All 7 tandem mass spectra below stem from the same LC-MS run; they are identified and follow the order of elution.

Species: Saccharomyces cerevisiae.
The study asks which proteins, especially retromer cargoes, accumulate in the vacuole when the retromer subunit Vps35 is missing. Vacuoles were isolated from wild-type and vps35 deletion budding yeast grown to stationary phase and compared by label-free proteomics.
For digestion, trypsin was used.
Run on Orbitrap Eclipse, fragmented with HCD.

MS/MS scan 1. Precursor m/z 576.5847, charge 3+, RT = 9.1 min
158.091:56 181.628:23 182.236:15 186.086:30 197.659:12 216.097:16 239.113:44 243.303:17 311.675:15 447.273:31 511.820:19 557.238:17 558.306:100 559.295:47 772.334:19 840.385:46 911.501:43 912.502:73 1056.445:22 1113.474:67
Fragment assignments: y7 = 840.39; y9 = 1056.45; y10 = 1113.47; y10²⁺ = 557.24; b2 = 186.09; a2 = 158.09
Best candidate: NADTNVGDTPDHTQDK (high)
Modifications: none; Chemical formula: C68H106N22O31; Calculated monoisotopic mass: 1726.7394 Da; From protein: ATP-dependent RNA helicase DOB1 (MTR4, P47047); Precursor neutral mass: 1726.732 Da

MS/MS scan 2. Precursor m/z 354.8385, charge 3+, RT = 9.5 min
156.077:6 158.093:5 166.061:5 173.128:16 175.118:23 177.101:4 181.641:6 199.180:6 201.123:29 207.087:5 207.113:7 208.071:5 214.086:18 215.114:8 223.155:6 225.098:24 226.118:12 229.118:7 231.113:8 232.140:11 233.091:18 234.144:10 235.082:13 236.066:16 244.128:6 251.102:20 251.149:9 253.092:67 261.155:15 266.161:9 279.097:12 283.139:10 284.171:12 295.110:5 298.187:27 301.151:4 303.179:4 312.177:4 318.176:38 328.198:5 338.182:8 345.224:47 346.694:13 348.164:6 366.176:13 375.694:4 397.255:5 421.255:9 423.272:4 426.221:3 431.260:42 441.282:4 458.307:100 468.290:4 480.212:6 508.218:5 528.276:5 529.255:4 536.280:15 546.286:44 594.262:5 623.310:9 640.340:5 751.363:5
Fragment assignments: y2 = 284.17; y3 = 397.26; y5 = 640.34; b2 = 295.11; y2-H2O = 266.16; y5-NH3 = 623.31; y6-NH3 = 751.36; y6-H2O²⁺ = 375.69; b2-CH4SO = 231.11
Best candidate: FM[+15.9949]QENLHK (high)
Modifications: oxidation on M2; Chemical formula: C46H71N13O14S; Calculated monoisotopic mass: 1061.4964 Da; From protein: ATP-dependent bile acid permease (YBT1, P32386); Precursor neutral mass: 1061.494 Da

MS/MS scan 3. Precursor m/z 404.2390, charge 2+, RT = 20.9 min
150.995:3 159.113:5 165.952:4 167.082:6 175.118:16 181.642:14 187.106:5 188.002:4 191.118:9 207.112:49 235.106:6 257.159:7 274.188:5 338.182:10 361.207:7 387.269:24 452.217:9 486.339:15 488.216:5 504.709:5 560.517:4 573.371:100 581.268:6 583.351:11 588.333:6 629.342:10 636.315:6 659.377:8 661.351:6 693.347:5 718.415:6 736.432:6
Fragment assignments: y1 = 175.12; y2 = 274.19; y3 = 387.27; y4 = 486.34; y5 = 573.37; y6 = 736.43; b2 = 235.11; y2-NH3 = 257.16; y6-H2O = 718.42; a2 = 207.11; SV-CO internal = 159.11; SV internal = 187.11
Best candidate: AYSVIVR (very high)
Modifications: none; Chemical formula: C37H62N10O10; Calculated monoisotopic mass: 806.4650 Da; From protein: Serine/threonine-protein kinase TOR1 (TOR1, P35169); Precursor neutral mass: 806.463 Da

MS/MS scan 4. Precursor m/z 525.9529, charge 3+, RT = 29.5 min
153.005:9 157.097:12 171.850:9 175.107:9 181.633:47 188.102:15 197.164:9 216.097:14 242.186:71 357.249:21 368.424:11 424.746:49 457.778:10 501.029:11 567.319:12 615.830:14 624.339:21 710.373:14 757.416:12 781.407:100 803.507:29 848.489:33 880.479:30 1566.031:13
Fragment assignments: y3 = 357.25; y7 = 803.51; y10²⁺ = 567.32; y11²⁺ = 624.34; b2 = 216.10; y2-H2O = 242.19; y8-NH3²⁺ = 457.78; y11-NH3²⁺ = 615.83; a2 = 188.10
Best candidate: NTINSDQPLHVPLK (high)
Modifications: none; Chemical formula: C69H114N20O22; Calculated monoisotopic mass: 1574.8417 Da; From protein: E3 ubiquitin-protein ligase PEP5 (PEP5, P12868); Precursor neutral mass: 1574.837 Da

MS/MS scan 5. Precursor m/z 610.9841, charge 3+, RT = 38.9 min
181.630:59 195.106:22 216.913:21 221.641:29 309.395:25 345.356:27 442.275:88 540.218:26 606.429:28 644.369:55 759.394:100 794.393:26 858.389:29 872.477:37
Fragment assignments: y4 = 442.28; y4²⁺ = 221.64; y6 = 644.37; y7 = 759.39; y8 = 872.48
Best candidate: ILHTPM[+15.9949]SYIDTTPLGR (high)
Modifications: oxidation on M6; Chemical formula: C81H131N21O25S; Calculated monoisotopic mass: 1829.9346 Da; From protein: Oligomycin resistance ATP-dependent permease YOR1 (YOR1, P53049); Precursor neutral mass: 1829.930 Da

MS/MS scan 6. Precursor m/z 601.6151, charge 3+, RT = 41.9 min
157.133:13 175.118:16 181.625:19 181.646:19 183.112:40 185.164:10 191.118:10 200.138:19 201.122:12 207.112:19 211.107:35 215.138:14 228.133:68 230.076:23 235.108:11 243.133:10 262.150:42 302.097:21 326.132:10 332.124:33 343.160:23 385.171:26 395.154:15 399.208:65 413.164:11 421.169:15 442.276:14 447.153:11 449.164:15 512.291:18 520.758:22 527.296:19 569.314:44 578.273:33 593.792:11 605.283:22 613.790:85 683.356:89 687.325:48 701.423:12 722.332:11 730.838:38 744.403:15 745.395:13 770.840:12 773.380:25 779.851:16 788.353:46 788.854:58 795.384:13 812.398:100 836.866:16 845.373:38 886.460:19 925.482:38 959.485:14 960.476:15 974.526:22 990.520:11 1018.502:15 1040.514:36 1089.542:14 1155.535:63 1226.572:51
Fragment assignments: y1 = 175.12; y2 = 262.15; y3 = 399.21; y4 = 512.29; y5 = 569.31; y6 = 683.36; y7 = 812.40; y8 = 925.48; y9 = 1040.51; y9²⁺ = 520.76; y10 = 1155.54; y10²⁺ = 578.27; y11 = 1226.57; y11²⁺ = 613.79; y12²⁺ = 687.33; y13²⁺ = 730.84; y14²⁺ = 788.35; y15²⁺ = 845.37; b2 = 228.13; b3 = 343.16; y13-NH3²⁺ = 722.33; y15-NH3²⁺ = 836.87; b2-NH3 = 211.11; b3-NH3 = 326.13; b4-NH3 = 413.16; a2 = 200.14; SF-CO internal = 207.11; LE-CO internal = 215.14; ND internal = 230.08; SF internal = 235.11; LE internal = 243.13; ADD internal = 302.10; DSFA internal = 421.17; FADD internal = 449.16; y14²⁺ 13C = 788.85
Best candidate: LNDSFADDLENGLHSR (very high)
Modifications: none; Chemical formula: C75H115N23O29; Calculated monoisotopic mass: 1801.8231 Da; From protein: UPF0357 protein YCL012C (YCL012C, Q8J0M4); Precursor neutral mass: 1801.823 Da

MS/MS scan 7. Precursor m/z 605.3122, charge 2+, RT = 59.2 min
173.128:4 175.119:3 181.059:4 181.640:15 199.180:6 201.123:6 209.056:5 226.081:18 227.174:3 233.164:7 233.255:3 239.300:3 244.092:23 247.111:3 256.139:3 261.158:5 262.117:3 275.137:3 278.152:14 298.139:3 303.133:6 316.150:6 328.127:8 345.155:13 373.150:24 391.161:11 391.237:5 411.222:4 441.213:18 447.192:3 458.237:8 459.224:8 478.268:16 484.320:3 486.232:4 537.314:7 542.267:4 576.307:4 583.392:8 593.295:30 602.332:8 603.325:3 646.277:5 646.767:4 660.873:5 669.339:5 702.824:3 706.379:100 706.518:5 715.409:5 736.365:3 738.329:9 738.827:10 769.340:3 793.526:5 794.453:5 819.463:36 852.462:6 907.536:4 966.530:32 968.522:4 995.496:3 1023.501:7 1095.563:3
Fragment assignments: y2 = 278.15; y3 = 391.24; y4 = 478.27; y5 = 593.30; y6 = 706.38; y7 = 819.46; y8 = 966.53; b2 = 244.09; b3 = 391.16; b2-H2O = 226.08; b3-H2O = 373.15; b4-H2O = 486.23; SL-CO internal = 173.13; IL-CO internal = 199.18; SL internal = 201.12; IL internal = 227.17; FI-CO internal = 233.16; FI internal = 261.16; NF internal = 262.12; LDS-H2O internal = 298.14; LDS internal = 316.15; DSLM internal = 447.19
Best candidate: ENFILDSLMK (very high)
Modifications: none; Chemical formula: C54H88N12O17S; Calculated monoisotopic mass: 1208.6111 Da; From protein: Nucleoporin NUP192 (NUP192, P47054); Precursor neutral mass: 1208.610 Da
Probably co-isolated: NLSHLASWNPLVVLPR, 3+, precursor 606.01. Ions: y1 = 175.12; y4 = 484.32; y5 = 583.39; y7 = 793.53; b9 = 1023.50